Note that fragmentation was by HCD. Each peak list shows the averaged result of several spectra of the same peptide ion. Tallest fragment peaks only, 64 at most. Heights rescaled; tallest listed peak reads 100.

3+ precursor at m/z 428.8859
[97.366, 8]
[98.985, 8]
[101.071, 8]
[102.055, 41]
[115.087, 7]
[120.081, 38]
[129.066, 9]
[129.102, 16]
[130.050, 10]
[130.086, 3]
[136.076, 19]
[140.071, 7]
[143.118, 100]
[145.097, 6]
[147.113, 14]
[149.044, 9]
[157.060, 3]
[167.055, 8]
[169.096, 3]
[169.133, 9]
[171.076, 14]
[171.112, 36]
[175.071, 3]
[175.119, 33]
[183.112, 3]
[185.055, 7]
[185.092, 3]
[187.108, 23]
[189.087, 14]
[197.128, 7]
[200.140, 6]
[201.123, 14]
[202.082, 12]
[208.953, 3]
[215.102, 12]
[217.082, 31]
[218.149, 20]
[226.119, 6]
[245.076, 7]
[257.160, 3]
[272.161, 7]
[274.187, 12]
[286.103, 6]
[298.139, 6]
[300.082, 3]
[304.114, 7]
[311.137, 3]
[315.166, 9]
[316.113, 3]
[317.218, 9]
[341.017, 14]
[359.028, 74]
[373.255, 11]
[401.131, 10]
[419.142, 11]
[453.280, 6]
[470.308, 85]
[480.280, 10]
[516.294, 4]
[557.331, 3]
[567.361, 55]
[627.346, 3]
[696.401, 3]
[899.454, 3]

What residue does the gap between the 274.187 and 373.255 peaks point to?
The spacing of 99.068 matches valine (V), whose residue mass is 99.068.

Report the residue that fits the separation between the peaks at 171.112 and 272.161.
The interval measures 101.049 and matches threonine (T), residue mass 101.048.

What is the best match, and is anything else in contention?
AVTDSDEPPVVR (prob. 0.99)

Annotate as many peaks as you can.
immonium E = 102.055 | a2+ = 143.118 | b2+ = 171.112 | y1+ = 175.119 | y2-NH3+ = 257.160 | b3+ = 272.161 | y2+ = 274.187 | internal TDS-H2O = 286.103 | internal TDS = 304.114 | y3+ = 373.255 | internal TDSD = 419.142 | y4-NH3+ = 453.280 | y4+ = 470.308 | y5+ = 567.361 | y6+ = 696.401